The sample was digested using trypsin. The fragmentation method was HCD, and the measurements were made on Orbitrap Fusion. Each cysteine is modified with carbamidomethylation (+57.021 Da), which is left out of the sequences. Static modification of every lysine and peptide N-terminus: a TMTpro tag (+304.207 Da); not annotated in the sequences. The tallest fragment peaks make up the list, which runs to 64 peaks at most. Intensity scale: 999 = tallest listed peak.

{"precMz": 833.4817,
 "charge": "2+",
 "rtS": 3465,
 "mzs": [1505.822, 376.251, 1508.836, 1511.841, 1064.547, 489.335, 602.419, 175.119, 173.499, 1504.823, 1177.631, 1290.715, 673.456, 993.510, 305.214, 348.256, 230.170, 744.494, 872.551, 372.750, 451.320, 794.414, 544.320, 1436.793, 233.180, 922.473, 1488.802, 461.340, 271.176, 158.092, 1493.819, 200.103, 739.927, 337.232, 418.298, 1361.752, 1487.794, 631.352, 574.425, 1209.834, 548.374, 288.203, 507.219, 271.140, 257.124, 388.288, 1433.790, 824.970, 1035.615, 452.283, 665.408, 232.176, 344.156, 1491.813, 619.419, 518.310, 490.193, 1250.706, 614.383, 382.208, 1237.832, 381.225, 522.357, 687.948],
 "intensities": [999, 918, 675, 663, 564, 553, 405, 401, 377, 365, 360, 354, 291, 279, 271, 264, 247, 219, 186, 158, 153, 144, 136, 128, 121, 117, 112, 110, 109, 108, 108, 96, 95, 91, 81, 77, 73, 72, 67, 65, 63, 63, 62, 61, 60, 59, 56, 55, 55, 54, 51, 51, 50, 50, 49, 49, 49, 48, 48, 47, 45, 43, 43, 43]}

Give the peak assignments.
376.251	b1
1064.547	y10
489.335	b2
602.419	b3
175.119	y1
1177.631	y11
1290.715	y12
673.456	b4
993.510	y9
305.214	intact tag
348.256	a1
744.494	b5
872.551	b6
794.414	y7
544.320	y5
922.473	y8
461.340	a2
271.176	y2-NH3
158.092	y1-NH3
200.103	int. AQ
631.352	y6
574.425	a3
288.203	y2
271.140	int. AAQ
257.124	int. GAQ
824.970	precursor-NH3 2+
1035.615	b7
344.156	int. SGAQ
1250.706	b10

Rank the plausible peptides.
ALIAAQYSGAQIR 99%